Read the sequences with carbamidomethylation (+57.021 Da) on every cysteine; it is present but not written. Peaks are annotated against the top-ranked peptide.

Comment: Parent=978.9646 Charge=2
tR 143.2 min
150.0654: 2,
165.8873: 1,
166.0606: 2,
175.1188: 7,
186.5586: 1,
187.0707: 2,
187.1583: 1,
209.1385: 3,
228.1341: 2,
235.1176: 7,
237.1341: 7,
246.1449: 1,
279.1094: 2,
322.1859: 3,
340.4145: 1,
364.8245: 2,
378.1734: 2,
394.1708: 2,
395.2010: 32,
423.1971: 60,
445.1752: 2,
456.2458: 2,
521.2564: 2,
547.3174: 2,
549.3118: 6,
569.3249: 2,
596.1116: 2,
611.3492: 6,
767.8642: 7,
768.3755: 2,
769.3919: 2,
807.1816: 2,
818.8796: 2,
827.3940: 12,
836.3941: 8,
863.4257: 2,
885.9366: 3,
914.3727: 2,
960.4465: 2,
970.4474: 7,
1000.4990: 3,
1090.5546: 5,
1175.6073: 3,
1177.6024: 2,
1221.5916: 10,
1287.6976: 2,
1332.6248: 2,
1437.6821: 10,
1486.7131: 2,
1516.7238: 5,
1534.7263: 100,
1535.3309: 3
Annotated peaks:
mz,ion
175.1188,y1 +R
322.1859,y2 +F
549.3118,y4 +NL
863.4257,y7 +NAE
1090.5546,y9 +IN
1221.5916,y10 +M
1437.6821,y12 +SE
1534.7263,y13 +P
767.8642,y13^2+
836.3941,y14^2+ +H
885.9366,y15^2+ +V
187.0707,b2 +GE
423.1971,b4 +VH
960.4465,y8-17
1332.6248,y11-18
1516.7238,y13-18
827.3940,y14-18^2+
395.2010,a4
970.4474,precursor-17^2+
209.1385,int. VH-28
228.1341,int. IN
235.1176,int. HP
237.1341,int. VH
445.1752,int. PSEM
Peptide call: GEVHPSEMINNAENLFR
ID confidence: confident
Competing matches: n/a
Modifications: none; Chemical formula: C83H129N25O28S; Theoretical neutral mass: 1955.9160 Da; Intensity explained: 84%; Cleavages seen: 10 of 16; Source protein: DNA-dependent protein kinase catalytic subunit (PRKDC, P78527); Protein's organism: Homo sapiens; Neutral mass: 1955.915 Da

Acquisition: The material is from Homo sapiens. Experimental condition: strain: K562; treatment: none (nuclear proteome); extract: nuclear extract, FASP digest; method: label-free, SAX fractionation; fraction: SAX pH 5. Fragmented using HCD.